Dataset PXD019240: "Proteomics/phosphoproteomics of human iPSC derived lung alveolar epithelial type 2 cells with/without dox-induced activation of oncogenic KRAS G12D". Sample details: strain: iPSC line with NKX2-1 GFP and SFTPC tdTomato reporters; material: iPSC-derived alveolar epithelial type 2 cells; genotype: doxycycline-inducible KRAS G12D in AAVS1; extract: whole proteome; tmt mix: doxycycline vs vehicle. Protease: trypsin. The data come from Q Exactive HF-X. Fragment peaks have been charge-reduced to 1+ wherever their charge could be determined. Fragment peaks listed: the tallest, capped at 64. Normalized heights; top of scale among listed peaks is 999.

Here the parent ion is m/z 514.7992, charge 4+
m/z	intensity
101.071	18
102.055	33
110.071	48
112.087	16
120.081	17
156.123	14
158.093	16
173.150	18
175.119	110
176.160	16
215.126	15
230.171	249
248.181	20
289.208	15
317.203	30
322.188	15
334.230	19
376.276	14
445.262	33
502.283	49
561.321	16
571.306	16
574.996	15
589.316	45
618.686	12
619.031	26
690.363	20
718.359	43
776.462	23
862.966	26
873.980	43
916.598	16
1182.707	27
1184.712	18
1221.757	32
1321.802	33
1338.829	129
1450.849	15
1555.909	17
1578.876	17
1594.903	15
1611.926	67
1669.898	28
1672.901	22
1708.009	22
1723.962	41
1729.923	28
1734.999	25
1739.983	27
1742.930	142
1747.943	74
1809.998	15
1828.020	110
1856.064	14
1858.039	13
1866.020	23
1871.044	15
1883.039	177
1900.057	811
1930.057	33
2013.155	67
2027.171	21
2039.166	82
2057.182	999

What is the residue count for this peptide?
The peptide is 12 residues long.

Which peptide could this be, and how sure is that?
- (tmt)-SQGSETSK(tmt)NK(tmt)FR: 0.99

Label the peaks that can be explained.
{"101.071": "Imm-Q", "102.055": "Imm-E", "112.087": "Imm-R-NH3", "120.081": "Imm-F", "158.093": "y1-NH3+", "175.119": "y1+", "230.171": "intact tag", "289.208": "a1+", "317.203": "b1+", "322.188": "y2+", "445.262": "b2+", "502.283": "b3+", "561.321": "a4+", "571.306": "b4-H2O+", "589.316": "b4+", "690.363": "a5+", "718.359": "b5+", "776.462": "y4-NH3+", "1321.802": "y7-NH3+", "1338.829": "y7+", "1450.849": "y8-NH3+", "1594.903": "y10-NH3+", "1611.926": "y10+", "1734.999": "b10+", "1739.983": "y11+"}

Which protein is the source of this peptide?
DNA endonuclease RBBP8 (RBBP8, Q99708), residues 506 to 517.

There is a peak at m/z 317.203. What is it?
The ion at m/z 317.203 is b1+, corresponding to the first residue (S), charge 1+.

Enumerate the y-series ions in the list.
y1, y2, y7, y10 and y11.

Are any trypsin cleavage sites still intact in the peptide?
Number missed: 2, directly after K8 and K10.